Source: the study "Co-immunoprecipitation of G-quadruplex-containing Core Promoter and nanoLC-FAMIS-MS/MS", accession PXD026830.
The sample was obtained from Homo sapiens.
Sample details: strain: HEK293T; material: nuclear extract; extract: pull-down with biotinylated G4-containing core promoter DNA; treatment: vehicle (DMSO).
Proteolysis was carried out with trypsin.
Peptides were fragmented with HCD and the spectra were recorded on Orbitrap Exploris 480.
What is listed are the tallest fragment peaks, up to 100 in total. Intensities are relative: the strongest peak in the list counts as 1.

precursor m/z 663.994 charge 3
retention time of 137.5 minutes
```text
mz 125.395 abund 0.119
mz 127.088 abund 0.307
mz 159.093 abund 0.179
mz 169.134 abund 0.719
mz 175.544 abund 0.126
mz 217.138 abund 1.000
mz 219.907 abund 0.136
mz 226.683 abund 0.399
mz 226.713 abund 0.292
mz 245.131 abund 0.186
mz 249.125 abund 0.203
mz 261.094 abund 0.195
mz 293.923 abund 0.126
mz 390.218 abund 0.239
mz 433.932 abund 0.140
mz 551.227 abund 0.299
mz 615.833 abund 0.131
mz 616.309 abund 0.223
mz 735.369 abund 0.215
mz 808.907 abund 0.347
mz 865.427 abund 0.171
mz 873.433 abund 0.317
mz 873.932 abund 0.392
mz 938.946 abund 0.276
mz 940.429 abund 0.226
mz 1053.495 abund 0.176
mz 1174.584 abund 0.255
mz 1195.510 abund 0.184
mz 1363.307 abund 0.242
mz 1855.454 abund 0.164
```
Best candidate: IMEFTTTLLNTSPEGWK + a sodium ion in place of a proton (+21.982 Da) (site open), 40%
Fragment ions:
217.14,a2
873.93,y15^2 M+1
808.91,y14^2
873.43,y15^2
938.95,y16^2
390.22,y3
940.43,y8
735.37,y13^2
245.13,b2
159.09,imm W
1053.50,y9